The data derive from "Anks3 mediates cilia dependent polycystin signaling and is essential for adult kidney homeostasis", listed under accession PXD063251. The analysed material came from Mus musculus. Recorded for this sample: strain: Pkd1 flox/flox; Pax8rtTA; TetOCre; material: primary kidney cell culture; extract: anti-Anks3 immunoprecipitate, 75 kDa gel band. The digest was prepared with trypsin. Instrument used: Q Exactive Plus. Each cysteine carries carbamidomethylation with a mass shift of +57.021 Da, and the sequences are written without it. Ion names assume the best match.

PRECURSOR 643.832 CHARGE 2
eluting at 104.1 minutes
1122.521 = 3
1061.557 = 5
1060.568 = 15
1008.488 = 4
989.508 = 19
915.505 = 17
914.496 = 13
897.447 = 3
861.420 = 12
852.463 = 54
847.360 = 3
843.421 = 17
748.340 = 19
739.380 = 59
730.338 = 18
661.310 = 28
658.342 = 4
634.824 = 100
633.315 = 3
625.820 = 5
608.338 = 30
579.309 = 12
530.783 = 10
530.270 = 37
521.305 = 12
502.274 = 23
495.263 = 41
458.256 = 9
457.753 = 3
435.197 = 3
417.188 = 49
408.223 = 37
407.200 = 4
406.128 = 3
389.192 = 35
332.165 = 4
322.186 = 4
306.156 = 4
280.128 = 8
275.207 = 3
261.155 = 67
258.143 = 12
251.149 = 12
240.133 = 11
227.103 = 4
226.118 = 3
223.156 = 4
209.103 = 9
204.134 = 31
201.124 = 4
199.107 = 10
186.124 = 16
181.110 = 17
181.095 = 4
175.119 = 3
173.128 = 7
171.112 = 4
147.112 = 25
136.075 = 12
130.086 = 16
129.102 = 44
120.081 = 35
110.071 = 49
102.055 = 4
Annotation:
102.06  a1
110.07  imm. H
120.08  imm. F
129.10  y1-18
130.09  y1-17
147.11  y1
173.13  int(SL-28)
181.11  int(AH-28)
186.12  y2-18
199.11  a2
201.12  int(SL)
204.13  y2
209.10  int(AH)
223.16  int(HL-28)
227.10  b2
251.15  int(HL)
261.16  y3
280.13  b3-18
306.16  int(PAH)
322.19  int(AHL)
332.17  int(LMS)
407.20  a4
408.22  y4
417.19  b4-18
435.20  b4
495.26  y9^2+
521.31  y5
530.27  b5-18
530.78  y10^2+
579.31  y11^2+
608.34  y6
634.82  prec-18^2+
661.31  b6-18
739.38  y7
748.34  b7-18
852.46  y8
861.42  b8-18
1008.49  b9-18
Hits: {"EPAHLMSLFGGK": "99%"}
PTMs: none; Molecular formula: C58H91N15O16S; Explained intensity: 78%; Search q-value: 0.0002; Order not shown by the fragments: none